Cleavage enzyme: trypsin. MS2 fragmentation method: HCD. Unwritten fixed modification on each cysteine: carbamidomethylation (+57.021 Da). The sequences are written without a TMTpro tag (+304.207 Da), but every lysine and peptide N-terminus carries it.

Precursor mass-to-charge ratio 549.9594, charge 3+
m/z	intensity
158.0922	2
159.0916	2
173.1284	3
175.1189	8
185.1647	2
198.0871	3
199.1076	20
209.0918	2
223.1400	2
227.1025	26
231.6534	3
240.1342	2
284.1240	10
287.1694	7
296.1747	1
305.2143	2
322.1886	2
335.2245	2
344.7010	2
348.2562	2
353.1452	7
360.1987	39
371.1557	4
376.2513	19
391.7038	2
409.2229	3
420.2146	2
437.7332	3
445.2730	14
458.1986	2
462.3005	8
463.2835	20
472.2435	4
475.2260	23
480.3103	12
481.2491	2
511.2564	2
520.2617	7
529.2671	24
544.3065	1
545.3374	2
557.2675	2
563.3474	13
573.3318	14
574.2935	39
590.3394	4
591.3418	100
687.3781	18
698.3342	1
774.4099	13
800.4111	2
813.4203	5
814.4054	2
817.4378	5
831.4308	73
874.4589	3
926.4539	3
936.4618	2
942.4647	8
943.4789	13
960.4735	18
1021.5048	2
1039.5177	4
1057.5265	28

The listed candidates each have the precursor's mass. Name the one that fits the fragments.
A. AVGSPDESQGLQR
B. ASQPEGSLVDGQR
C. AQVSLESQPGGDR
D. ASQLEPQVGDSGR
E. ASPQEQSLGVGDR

Candidate B. A count of matched b and y ions gives 2 for A, 15 for B, 2 for C, 6 for D and 6 for E.

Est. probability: 99%
Peak assignments: y1-NH3 at 158.0922; y1 at 175.1189; internal PE-CO at 199.1076; internal PE-H2O at 209.0918; internal PE at 227.1025; internal PEG at 284.1240; whole tag at 305.2143; a1 at 348.2562; y3 at 360.1987; internal PEGS at 371.1557; b1 at 376.2513; b2-H2O at 445.2730; y4-NH3 at 458.1986; b2 at 463.2835; y4 at 475.2260; y10-H2O++ at 520.2617; y10++ at 529.2671; y5-NH3 at 557.2675; a3 at 563.3474; b3-H2O at 573.3318; y5 at 574.2935; b3 at 591.3418; y6 at 687.3781; y7 at 774.4099; b5-NH3 at 800.4111; y8-H2O at 813.4203; y8-NH3 at 814.4054; b5 at 817.4378; y8 at 831.4308; b6 at 874.4589; y9-H2O at 942.4647; b7-H2O at 943.4789; y9 at 960.4735; y10-H2O at 1039.5177; y10 at 1057.5265